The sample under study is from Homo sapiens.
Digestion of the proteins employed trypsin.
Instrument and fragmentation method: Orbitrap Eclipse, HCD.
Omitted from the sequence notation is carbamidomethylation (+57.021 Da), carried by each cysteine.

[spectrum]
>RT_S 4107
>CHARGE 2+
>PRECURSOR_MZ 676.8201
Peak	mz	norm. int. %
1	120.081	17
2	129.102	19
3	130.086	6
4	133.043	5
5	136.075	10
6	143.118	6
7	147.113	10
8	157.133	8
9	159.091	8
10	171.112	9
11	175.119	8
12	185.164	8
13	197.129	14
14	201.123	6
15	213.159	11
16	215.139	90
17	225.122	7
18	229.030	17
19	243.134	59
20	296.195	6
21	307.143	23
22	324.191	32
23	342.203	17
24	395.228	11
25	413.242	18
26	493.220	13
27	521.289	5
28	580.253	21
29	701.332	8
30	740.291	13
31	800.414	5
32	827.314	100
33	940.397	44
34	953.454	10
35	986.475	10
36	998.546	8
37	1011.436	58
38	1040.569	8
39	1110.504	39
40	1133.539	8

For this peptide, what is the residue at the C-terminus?
K, lysine.

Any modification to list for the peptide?
None.

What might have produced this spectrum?
EIVAISCSWCK, probability 0.99

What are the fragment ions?
129.102: y1-H2O
130.086: y1-NH3
133.043: C(cam) immonium
143.118: VA-CO internal
147.113: y1
159.091: W immonium
171.112: VA internal
185.164: IV-CO internal
201.123: IS internal
213.159: IV internal
215.139: a2
225.122: b2-H2O
243.134: b2
307.143: y2
324.191: b3-H2O
342.203: b3
395.228: b4-H2O
413.242: b4
493.220: y3
580.253: y4
740.291: y5
827.314: y6
940.397: y7
1011.436: y8
1110.504: y9

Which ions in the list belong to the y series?
y1, y2, y3, y4, y5, y6, y7, y8 and y9.